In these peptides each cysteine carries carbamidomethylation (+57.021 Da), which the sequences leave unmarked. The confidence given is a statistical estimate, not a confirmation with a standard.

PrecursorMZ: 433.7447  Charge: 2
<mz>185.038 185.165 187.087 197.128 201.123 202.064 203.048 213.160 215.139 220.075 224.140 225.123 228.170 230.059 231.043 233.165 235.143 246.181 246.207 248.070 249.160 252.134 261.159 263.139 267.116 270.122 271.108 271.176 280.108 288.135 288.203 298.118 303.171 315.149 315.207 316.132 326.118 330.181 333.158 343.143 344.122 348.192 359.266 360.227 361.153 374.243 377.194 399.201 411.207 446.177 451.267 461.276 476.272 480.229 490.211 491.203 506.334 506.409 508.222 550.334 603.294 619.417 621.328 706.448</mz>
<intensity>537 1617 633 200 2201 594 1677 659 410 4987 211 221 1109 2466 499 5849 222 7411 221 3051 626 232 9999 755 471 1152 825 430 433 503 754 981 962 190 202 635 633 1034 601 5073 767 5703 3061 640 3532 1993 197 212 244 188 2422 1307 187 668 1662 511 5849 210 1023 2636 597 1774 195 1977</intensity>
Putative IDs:
  CSIFLVK, probability 0.99
PTMs: only the fixed ones; Error: +1.9 ppm; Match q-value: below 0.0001; Order not fixed by the main ion series: V6-K7
Assigned peaks: 261.159 [internal-IF], 246.181 [y2], 233.165 [internal-IF-CO], 506.334 [y4], 348.192 [internal-SIF], 343.143 [b3-H2O], 220.075 [a2], 361.153 [b3], 359.266 [y3], 248.070 [b2], 230.059 [b2-H2O], 201.123 [internal-SI], 374.243 [internal-IFL], 706.448 [y6], 619.417 [y5], 490.211 [b4-H2O], 185.165 [internal-LV-CO], 461.276 [internal-SIFL], 228.170 [y2-H2O], 330.181 [internal-SIF-H2O], 508.222 [b4], 480.229 [a4], 213.160 [internal-LV], 360.227 [internal-FLV], 333.158 [a3], 603.294 [b5-H2O]

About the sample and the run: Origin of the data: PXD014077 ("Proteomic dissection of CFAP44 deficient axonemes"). The sample derives from Leishmania mexicana MHOM/GT/2001/U1103. The digestion used trypsin. The peptide ions were fragmented by HCD; the mass spectrometer was Q Exactive.